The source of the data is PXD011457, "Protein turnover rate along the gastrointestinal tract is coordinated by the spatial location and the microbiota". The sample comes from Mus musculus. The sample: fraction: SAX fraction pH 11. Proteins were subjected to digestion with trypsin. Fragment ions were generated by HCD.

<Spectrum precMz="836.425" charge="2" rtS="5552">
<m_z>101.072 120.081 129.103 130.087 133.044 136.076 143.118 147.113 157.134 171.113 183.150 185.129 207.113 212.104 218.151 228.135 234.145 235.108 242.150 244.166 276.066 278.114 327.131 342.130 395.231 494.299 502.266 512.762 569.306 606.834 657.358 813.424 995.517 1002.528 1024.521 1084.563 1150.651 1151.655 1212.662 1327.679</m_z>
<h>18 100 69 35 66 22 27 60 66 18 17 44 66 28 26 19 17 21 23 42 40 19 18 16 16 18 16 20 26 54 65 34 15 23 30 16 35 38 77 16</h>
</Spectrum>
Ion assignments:
  147.113 y1+ +K
  218.151 y2+ +A
  1002.528 y9+
  1212.662 y11+ +PL
  606.834 y11++
  1327.679 y12+ +D
  185.129 b2+ +AL
  129.103 y1-H2O+
  130.087 y1-NH3+
  157.134 a2+
  133.044 imm(C(cam))
Rank 1: ALC(cam)DPLEEVREAAAK
Confidence: 0.90
Elemental formula: C70H118N20O25S; Calculated mass: 1670.8298 Da; Bond coverage: 6 of 14; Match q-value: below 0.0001; Precursor neutral mass: 1670.835 Da